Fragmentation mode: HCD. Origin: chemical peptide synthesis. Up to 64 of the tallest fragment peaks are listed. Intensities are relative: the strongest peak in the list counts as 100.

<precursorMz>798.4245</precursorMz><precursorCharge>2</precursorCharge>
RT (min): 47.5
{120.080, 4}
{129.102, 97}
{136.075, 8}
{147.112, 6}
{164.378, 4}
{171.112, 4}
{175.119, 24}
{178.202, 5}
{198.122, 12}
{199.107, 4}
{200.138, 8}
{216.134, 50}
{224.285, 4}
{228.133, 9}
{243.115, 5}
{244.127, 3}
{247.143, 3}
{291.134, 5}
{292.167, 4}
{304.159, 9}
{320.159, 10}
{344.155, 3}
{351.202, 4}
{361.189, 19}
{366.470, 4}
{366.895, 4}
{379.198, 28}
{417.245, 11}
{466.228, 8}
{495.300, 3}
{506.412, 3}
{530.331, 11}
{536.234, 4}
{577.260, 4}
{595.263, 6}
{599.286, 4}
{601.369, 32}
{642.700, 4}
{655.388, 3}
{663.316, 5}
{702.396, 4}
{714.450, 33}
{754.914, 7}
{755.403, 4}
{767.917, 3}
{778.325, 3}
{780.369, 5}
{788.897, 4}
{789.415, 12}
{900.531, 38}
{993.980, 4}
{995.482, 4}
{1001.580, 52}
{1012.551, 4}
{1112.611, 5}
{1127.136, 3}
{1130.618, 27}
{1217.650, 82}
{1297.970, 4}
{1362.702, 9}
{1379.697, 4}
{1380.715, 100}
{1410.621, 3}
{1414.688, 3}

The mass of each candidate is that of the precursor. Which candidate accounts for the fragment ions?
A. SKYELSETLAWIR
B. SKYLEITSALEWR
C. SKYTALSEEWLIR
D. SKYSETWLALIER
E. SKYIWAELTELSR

Answer: D
Count the b and y ions that match: 6 for A, 6 for B, 6 for C, 16 for D and 6 for E.

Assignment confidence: 99%
Matched peaks:
| m/z | ion |
|---|---|
| 175.119 | y1 |
| 304.159 | y2 |
| 417.245 | y3 |
| 530.331 | y4 |
| 601.369 | y5 |
| 714.450 | y6 |
| 900.531 | y7 |
| 1001.580 | y8 |
| 1130.618 | y9 |
| 1217.650 | y10 |
| 1380.715 | y11 |
| 754.914 | y12^2 |
| 216.134 | b2 |
| 379.198 | b3 |
| 466.228 | b4 |
| 995.482 | b8 |
| 1112.611 | y9-H2O |
| 1362.702 | y11-H2O |
| 198.122 | b2-H2O |
| 199.107 | b2-NH3 |
| 361.189 | b3-H2O |
| 577.260 | b5-H2O |
| 351.202 | a3 |
| 789.415 | prec-H2O^2 |
| 292.167 | KY internal |
| 136.075 | imm(Y) |